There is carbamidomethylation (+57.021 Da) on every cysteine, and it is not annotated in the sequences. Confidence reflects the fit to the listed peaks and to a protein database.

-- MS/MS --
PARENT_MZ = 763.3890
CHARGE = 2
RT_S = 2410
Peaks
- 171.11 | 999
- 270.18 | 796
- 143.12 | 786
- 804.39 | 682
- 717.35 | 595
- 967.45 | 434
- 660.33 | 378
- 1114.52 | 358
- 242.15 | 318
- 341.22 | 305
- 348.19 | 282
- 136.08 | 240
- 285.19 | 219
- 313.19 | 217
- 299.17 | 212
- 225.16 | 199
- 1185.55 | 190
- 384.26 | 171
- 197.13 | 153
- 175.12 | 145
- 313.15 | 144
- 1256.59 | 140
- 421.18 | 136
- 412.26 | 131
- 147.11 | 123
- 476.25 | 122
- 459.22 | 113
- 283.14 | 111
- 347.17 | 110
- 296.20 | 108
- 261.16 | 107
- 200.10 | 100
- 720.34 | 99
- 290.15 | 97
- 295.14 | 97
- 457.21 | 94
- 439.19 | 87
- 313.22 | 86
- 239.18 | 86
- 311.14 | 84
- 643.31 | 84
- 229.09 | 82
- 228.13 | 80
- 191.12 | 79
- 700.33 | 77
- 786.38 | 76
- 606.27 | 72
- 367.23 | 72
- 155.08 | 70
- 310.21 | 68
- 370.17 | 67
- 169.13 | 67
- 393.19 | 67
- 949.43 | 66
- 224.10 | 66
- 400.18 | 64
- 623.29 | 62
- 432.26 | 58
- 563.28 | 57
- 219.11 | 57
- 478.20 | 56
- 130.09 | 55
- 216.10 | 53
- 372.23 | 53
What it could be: {"GIVAAFYSGPSQSNK": "secure"}
Monoisotopic mass: 1524.7573 Da; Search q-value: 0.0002
Interpreted peaks: y1-NH3 = 130.09 | imm(Y) = 136.08 | a2 = 143.12 | y1 = 147.11 | int. GP = 155.08 | b2 = 171.11 | int. AF-CO = 191.12 | int. SQ = 216.10 | int. AF = 219.11 | int. VAA = 242.15 | y2 = 261.16 | b3 = 270.18 | int. AAF = 290.15 | int. PSQ-H2O = 295.14 | int. PSQ = 313.15 | a4 = 313.22 | b4 = 341.22 | y3 = 348.19 | int. GPSQ = 370.17 | a5 = 384.26 | int. PSQS = 400.18 | b5 = 412.26 | y4-NH3 = 459.22 | y4 = 476.25 | y5 = 563.28 | y6-NH3 = 643.31 | y6 = 660.33 | y7-NH3 = 700.33 | y7 = 717.35 | y8-H2O = 786.38 | y8 = 804.39 | y9-H2O = 949.43 | y9 = 967.45 | y10 = 1114.52 | y11 = 1185.55 | y12 = 1256.59

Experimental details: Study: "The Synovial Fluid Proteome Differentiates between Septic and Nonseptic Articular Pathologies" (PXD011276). The biological material was derived from Equus caballus. Recorded for this sample: material: synovial fluid; health: osteoarthritis; extract: ProteoMiner low-abundance protein enrichment, on-bead tryptic digest. Enzymatic digestion was performed using trypsin. Acquired on Q Exactive.